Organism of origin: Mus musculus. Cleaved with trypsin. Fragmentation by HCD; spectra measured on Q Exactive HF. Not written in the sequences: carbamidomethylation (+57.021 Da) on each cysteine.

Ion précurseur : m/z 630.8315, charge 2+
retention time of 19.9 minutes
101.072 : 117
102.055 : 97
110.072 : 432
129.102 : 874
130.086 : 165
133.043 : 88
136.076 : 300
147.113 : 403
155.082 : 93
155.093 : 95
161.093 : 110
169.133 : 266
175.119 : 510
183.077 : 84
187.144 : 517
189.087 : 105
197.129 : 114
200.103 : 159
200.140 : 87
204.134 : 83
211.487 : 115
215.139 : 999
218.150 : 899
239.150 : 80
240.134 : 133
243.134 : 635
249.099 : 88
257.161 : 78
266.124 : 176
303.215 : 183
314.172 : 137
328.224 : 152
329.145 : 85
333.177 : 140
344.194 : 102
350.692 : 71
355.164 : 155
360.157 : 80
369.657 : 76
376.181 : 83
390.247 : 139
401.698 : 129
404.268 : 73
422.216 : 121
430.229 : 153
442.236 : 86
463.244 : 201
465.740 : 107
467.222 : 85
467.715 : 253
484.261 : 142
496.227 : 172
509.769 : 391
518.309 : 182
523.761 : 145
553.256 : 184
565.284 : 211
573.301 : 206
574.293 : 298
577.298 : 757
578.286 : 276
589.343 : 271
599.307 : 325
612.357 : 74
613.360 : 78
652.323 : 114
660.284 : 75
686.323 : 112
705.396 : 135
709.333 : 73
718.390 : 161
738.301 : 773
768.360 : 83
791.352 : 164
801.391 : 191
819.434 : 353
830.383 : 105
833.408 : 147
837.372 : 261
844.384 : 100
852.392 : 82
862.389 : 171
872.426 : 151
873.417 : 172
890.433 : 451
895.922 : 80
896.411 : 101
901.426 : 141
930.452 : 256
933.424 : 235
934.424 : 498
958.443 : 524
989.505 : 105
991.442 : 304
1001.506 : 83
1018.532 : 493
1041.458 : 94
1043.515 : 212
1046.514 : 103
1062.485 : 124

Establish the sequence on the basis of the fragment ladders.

The precursor ion at m/z 630.8315 carries charge 2+, so its neutral mass is 1259.648 Da.

y ions, from the C-terminus, starting at water plus a proton (19.018):
y1 147.113: +128.095 = K
y2 218.150: +71.037 = A
y3 333.177: +115.027 = D
y5 577.298: +244.121 = a gap that may be F + P, or L/I + M (this step gives no order)
y6 705.396: +128.098 = K
y7 819.434: +114.038 = N
y9 1018.532: +199.098 = a gap that may be A + Q (this step gives no order)
Remainder from the last y ion to MH+: 242.12 = a gap that may be E + L/I, or K + N (this step gives no order)

b series | from N-terminus | start H+ (1.007):
b2 243.134: +242.127 = a gap that may be E + L/I, or K + N (this step gives no order)
b3 314.172: +71.038 = A
b 1043.515: +729.343 = an unread stretch
Last b ion to whole peptide (MH+, less water): 199.13 = a gap that may be A + K (this step gives no order)

Joining the ladders at b 314.172 and y 819.434: 128.06 = Q

Reading, N- to C-terminus: (242.127 Da)AQNK(244.121 Da)DAK (unresolved stretches are given as masses).

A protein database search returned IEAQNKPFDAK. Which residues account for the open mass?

IE accounts for the 242.127 gap (calc. 242.127).
PF accounts for the 244.121 gap (calc. 244.121).
Calculated mass 1259.651 Da; observed 1259.648 Da.

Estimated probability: 0.99
Ion assignments: Q immonium (101.072), E immonium (102.055), y1-H2O (129.102), y1-NH3 (130.086), y1 (147.113), y2-H2O (200.140), a2 (215.139), y2 (218.150), b2 (243.134), b3 (314.172), EAQ internal (329.145), y3 (333.177), y6-H2O²⁺ (344.194), PFD internal (360.157), y8-NH3²⁺ (465.740), y9²⁺ (509.769), y10-H2O²⁺ (565.284), y10²⁺ (574.293), y5 (577.298), y6 (705.396), y7 (819.434), y9-NH3 (1001.506), y9 (1018.532), b9 (1043.515)